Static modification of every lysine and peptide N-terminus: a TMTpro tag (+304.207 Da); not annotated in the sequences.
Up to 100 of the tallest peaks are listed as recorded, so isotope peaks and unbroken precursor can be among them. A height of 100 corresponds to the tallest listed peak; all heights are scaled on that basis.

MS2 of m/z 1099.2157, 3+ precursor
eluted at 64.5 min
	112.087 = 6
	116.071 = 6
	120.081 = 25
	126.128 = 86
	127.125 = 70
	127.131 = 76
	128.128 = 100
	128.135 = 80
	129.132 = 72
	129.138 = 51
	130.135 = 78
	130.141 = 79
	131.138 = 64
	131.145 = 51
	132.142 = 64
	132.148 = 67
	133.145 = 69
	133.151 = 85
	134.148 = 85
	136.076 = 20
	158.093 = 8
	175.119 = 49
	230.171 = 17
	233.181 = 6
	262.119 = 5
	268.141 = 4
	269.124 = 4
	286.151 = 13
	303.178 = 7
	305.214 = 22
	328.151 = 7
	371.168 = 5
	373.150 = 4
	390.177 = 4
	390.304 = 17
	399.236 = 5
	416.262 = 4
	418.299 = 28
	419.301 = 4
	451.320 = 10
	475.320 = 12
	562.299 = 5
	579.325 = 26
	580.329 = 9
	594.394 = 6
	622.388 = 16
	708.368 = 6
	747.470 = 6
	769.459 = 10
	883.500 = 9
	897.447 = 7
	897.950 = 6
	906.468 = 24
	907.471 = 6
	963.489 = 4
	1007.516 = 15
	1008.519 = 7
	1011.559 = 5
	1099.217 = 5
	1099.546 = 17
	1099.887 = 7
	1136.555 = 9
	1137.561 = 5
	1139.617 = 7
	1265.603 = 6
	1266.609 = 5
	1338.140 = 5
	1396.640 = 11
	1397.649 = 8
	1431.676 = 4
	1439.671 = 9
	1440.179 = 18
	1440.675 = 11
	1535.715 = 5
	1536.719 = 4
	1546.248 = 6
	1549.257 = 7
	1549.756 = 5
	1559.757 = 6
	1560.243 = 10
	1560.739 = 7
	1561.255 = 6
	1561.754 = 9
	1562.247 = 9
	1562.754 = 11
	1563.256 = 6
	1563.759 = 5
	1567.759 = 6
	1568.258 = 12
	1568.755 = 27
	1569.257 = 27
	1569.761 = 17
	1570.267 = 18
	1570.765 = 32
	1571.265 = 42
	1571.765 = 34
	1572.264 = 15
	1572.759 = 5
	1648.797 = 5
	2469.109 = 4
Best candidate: IGFFNQQYAEQLRMEETPTEYLQR
Confidence: 99%
Mods: only the fixed ones; Molecular formula: C141[13C]7H224N36[15N]2O45S; Bond coverage: 18 of 23; From protein: ATP-binding cassette sub-family F member 1 (ABCF1, Q8NE71); Taxon: Homo sapiens; Precursor neutral mass: 3294.625 Da; Residues whose order the peaks leave open: Y8-E10, Q11-R13, P18-T19
Explained peaks: immonium R-NH3 (112.09); immonium F (120.08); tag reporter (126.13); tag reporter (127.13); tag reporter (127.13); tag reporter (128.13); tag reporter (128.14); tag reporter (129.13); tag reporter (129.14); tag reporter (130.14); tag reporter (130.14); tag reporter (131.14); tag reporter (131.15); tag reporter (132.14); tag reporter (132.15); tag reporter (133.15); tag reporter (133.15); tag reporter (134.15); immonium Y (136.08); y1-NH3 (158.09); y1 (175.12); int FN (262.12); y2-NH3 (286.15); y2 (303.18); cleaved tag (305.21); int ETP (328.15); int NQQ (371.17); int FNQ (390.18); a1 (390.30); y3-NH3 (399.24); y3 (416.26); b1 (418.30); b1 isotope (419.30); b2 (475.32); y4-NH3 (562.30); y4 (579.33); y4 isotope (580.33); a3 (594.39); b3 (622.39); y5 (708.37); b4 (769.46); b5 (883.50); y14++ (897.45); y14++ isotope (897.95); y7 (906.47); y7 isotope (907.47); y8 (1007.52); y8 isotope (1008.52); b6 (1011.56); precursor+++ (1099.22); precursor+++ isotope (1099.55); precursor+++ 2nd isotope (1099.89); y9 (1136.56); y9 isotope (1137.56); b7 (1139.62); y10 (1265.60); y10 isotope (1266.61); y11 (1396.64); y11 isotope (1397.65); y23++ (1439.67); y23++ isotope (1440.18); y23++ 2nd isotope (1440.68); y12-NH3 (1535.72); y12-NH3 isotope (1536.72); y13-NH3 (1648.80)

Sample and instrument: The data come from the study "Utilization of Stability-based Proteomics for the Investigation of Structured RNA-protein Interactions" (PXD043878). The specimen is from Homo sapiens. Sample details: strain: LNCaP; material: nuclear lysate. Proteins were proteolysed with trypsin. The fragmentation method was HCD, and the measurements were made on Orbitrap Exploris 480.